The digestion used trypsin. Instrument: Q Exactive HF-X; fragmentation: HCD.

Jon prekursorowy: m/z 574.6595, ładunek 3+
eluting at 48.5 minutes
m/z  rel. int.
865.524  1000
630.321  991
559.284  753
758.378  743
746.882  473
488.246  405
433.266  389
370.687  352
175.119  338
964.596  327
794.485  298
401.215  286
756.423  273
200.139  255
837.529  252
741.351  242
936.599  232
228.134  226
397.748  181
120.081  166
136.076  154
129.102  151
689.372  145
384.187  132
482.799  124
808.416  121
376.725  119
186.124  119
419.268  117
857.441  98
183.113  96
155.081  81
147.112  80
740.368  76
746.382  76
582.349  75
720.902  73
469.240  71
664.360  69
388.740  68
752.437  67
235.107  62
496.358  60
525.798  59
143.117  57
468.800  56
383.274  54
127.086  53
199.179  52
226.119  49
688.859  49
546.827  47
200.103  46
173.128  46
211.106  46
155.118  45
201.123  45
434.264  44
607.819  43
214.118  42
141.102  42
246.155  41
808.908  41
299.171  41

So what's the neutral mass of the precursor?
M = (m/z − 1.00728) × 3 = 1720.957 Da.

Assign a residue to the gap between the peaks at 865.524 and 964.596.
gap=99.072; residue=valine (V); residue mass=99.068

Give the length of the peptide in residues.
Peptide length = 17 residues.

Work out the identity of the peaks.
[(175.119, "y1"), (401.215, "y3"), (488.246, "y4"), (559.284, "y5"), (630.321, "y6"), (758.378, "y7"), (857.441, "y8"), (383.274, "b3"), (496.358, "b4"), (794.485, "b8"), (397.748, "b8++"), (865.524, "b9"), (433.266, "b9++"), (964.596, "b10"), (482.799, "b10++"), (546.827, "b11++"), (582.349, "b12++"), (384.187, "y3-NH3"), (740.368, "y7-H2O"), (741.351, "y7-NH3"), (370.687, "y7-H2O++"), (388.740, "b8-H2O++"), (199.179, "a2"), (837.529, "a9"), (936.599, "a10"), (127.086, "internal-PG-CO"), (155.081, "internal-PG"), (200.103, "internal-QA"), (200.139, "internal-VQ-CO"), (228.134, "internal-VQ"), (299.171, "internal-AVQ"), (469.240, "internal-PGSGAV")]

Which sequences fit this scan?
LLRLPGSGAVQAASPER (confidence 0.99)

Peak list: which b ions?
b3, b4, b8, b9, b10, b11 and b12.